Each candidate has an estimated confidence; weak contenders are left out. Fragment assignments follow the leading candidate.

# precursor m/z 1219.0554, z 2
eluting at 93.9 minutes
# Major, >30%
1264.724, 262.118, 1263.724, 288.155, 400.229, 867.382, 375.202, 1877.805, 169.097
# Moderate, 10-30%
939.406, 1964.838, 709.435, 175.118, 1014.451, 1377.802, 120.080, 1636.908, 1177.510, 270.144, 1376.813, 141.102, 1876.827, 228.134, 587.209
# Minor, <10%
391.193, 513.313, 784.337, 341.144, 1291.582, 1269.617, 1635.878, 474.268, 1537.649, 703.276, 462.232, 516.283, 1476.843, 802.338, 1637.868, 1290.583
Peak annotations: 120.080 imm. F | 175.118 y1 | 262.118 b2 | 341.144 int(PGAD) | 375.202 b3 | 391.193 y3 | 474.268 b4 | 587.209 int(PGADMD) | 867.382 y7 | 1014.451 y8 | 1177.510 y9
Candidate: FNIVSPGADMDIYFPYTDTDR (99%)
Formula: C110H157N25O36S | Calculated mass: 2436.0944 Da | Mass error: +0.8 ppm | Explained intensity: 32% | Cleavages seen: 8 of 20 | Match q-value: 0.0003 | Protein: Sucrose synthase (MARPO_0122s0057, A0A2R6W9W3) | Residues: 516-536 | Protein's organism: Marchantia polymorpha

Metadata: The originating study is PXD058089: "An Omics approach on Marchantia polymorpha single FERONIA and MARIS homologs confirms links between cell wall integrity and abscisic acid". The biological source of the sample is Marchantia polymorpha. Conditions of this sample: run type: fraction series; material: thallus with rhizoids; pooled conditions: Tak-1, Tak-2, Mpfer-1, Mpmri-1; extract: strong cation exchange fractionation; fraction: SCX fraction 5. Protease used: trypsin. Which instrument and fragmentation? Q Exactive Plus and HCD.